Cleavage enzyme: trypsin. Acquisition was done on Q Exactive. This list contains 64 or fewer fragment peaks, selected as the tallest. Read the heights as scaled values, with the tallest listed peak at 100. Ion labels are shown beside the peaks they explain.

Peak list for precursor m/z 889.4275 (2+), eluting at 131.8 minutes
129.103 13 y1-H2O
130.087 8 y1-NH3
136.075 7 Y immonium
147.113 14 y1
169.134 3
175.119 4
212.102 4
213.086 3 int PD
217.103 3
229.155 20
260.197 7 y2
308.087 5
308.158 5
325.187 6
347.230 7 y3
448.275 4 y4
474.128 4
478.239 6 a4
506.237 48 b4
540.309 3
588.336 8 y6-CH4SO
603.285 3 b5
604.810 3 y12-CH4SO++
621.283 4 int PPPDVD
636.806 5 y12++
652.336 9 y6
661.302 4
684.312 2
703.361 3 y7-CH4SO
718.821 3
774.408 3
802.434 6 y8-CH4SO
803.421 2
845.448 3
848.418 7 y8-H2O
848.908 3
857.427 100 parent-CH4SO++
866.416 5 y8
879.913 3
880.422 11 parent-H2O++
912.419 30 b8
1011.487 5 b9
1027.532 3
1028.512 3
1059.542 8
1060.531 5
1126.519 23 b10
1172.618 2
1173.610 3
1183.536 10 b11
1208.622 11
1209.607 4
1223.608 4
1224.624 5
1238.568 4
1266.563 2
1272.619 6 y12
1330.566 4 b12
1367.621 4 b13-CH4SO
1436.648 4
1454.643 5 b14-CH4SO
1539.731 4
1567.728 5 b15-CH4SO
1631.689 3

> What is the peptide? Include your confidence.
[+42.0106]-SYGRPPPDVDGM[+15.9949]TSLK [99%]